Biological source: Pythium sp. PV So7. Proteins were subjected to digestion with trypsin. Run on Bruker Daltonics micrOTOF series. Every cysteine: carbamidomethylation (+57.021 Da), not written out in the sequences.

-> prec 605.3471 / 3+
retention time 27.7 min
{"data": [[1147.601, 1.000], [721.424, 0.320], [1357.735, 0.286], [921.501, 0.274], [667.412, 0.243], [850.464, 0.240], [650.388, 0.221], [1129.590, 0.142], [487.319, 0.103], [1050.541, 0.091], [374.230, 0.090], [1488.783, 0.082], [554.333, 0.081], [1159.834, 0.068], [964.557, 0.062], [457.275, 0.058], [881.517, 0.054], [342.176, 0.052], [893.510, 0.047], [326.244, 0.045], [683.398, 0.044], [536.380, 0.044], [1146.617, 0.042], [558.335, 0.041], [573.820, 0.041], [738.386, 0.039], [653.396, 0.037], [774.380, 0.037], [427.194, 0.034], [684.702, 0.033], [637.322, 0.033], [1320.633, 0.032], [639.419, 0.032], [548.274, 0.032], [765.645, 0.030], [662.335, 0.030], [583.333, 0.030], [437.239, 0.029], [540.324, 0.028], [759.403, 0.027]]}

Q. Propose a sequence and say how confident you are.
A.
* LIVMPLPEAEAYILNK (near certain, 99%)

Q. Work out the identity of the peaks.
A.
* 326.244 = b3+
* 437.239 = int. PLPE
* 487.319 = y4+
* 554.333 = b5+
* 637.322 = int. PLPEAE
* 650.388 = y5+
* 667.412 = b6+
* 721.424 = y6+
* 850.464 = y7+
* 893.510 = b8+
* 921.501 = y8+
* 964.557 = b9+
* 1050.541 = y9+
* 1129.590 = y10-H2O+
* 1146.617 = b11-H2O+
* 1147.601 = y10+
* 1357.735 = y12+
* 1488.783 = y13+